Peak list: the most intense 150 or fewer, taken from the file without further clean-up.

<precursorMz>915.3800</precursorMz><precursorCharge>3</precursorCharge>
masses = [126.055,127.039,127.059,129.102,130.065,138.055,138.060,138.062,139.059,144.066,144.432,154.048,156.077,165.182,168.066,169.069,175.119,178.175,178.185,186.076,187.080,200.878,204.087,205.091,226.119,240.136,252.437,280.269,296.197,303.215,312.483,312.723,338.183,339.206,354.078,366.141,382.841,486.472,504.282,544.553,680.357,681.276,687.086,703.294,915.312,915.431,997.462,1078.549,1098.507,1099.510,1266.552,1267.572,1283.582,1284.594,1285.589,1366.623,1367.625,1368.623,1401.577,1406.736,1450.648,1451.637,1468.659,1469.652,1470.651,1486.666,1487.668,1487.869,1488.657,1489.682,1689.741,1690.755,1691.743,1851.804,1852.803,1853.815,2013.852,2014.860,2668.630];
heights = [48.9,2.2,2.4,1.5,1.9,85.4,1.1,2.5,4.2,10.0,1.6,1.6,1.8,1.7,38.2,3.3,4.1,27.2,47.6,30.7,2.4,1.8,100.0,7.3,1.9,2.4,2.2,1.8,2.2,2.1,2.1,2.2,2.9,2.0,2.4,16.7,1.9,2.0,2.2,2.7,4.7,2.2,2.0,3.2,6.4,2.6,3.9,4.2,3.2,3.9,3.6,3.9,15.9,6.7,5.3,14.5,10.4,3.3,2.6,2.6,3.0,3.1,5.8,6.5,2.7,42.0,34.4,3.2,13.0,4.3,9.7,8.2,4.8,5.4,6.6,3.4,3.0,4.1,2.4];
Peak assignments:
175.119: y1 +R
338.183: y2 +Y
680.357: y5 +VGW
997.462: y8 +GME
1098.507: y9 +T
138.055: HexNAc fragment oxonium
144.066: HexNAc fragment oxonium
168.066: HexNAc-2H2O oxonium
186.076: HexNAc-H2O oxonium
204.087: HexNAc oxonium
366.141: HexHexNAc oxonium
1283.582: Y0
1486.666: Y1
1689.741: Y2
1851.804: Y3
2013.852: Y4
139.059: HexNAc fragment oxonium isotope
169.069: HexNAc-2H2O oxonium isotope
187.080: HexNAc-H2O oxonium isotope
205.091: HexNAc oxonium isotope
1099.510: y9 isotope
1284.594: Y0 isotope
1285.589: Y0 2nd isotope
1487.668: Y1 isotope
1690.755: Y2 isotope
1852.803: Y3 isotope
1853.815: Y3 2nd isotope
2014.860: Y4 isotope
Best candidate: N(HexNAc4Hex4)ATGMEVGWYR
ID confidence: 90%
Mods: an N-glycan of composition HexNAc4Hex4 on N1
Formula: C112H174N20O57S
Monoisotopic mass: 2743.1052 Da
Mass error: +4.7 ppm
Explained intensity: 62%
Cleavages seen: 5 of 10
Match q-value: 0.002

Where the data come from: Conditions of this sample: organism: Mus musculus; material: brain; treatment: fucosidase. Protease for the digest: trypsin. Measured on Orbitrap Fusion Lumos (HCD).